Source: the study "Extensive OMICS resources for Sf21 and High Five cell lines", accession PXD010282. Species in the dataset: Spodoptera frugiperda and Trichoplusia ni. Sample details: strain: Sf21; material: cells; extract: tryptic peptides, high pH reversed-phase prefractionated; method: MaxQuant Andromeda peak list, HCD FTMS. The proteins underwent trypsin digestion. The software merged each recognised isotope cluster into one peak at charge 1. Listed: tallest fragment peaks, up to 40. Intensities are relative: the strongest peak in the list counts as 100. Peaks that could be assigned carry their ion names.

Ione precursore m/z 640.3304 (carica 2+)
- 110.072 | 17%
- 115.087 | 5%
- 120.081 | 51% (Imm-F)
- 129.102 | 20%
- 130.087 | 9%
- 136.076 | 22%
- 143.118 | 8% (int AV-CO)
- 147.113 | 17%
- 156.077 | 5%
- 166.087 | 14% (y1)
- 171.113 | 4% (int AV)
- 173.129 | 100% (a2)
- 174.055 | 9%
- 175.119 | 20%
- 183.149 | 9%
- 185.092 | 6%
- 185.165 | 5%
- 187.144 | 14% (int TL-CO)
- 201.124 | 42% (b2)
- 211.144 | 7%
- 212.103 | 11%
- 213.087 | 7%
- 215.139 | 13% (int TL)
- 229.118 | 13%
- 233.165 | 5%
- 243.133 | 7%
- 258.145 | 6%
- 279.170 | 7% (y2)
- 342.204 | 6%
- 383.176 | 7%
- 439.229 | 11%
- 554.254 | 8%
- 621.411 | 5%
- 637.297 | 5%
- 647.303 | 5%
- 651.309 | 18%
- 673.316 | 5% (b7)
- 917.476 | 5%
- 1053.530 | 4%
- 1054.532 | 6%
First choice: SIANDTAVQTLF
Est. probability: 0.65
Alternatives: other (prob. 0.35)
Neutral mass: 1278.646 Da